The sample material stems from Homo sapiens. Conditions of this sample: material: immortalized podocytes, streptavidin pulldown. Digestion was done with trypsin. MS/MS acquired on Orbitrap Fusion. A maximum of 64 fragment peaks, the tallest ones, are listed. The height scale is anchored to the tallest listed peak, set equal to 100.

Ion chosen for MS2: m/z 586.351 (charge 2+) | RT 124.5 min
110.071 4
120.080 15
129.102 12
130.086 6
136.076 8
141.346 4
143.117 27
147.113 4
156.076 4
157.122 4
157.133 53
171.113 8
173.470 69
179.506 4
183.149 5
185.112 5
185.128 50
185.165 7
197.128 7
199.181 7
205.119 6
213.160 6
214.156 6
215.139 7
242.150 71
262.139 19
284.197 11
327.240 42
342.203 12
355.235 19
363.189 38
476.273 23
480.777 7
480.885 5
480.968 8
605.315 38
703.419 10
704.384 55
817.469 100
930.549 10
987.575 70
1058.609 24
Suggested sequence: IAVAILDSLEK
Probability: 0.98
PTMs: none | Chemical formula: C53H94N12O17 | Monoisotopic mass: 1170.6860 Da | Cleavages seen: 7 of 10 | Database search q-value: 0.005 | Observed mass: 1170.687 Da
Ions assigned:
110.071 4 unknown
120.080 15 unknown
129.102 12 y_1-H2O+
130.086 6 y_1-NH3+
136.076 8 unknown
141.346 4 unknown
143.117 27 internal AV-CO
147.113 4 y_1+
156.076 4 unknown
157.122 4 unknown
157.133 53 a_2+
171.113 8 internal AV
173.470 69 unknown
179.506 4 unknown
183.149 5 unknown
185.112 5 unknown
185.128 50 b_2+
185.165 7 unknown
197.128 7 unknown
199.181 7 unknown
205.119 6 unknown
213.160 6 unknown
214.156 6 unknown
215.139 7 unknown
242.150 71 internal AVA
262.139 19 unknown
284.197 11 b_3+
327.240 42 a_4+
342.203 12 internal ILD
355.235 19 b_4+
363.189 38 unknown
476.273 23 y_4+
480.777 7 unknown
480.885 5 unknown
480.968 8 unknown
605.315 38 unknown
703.419 10 unknown
704.384 55 y_6+
817.469 100 y_7+
930.549 10 unknown
987.575 70 y_9+
1058.609 24 y_10+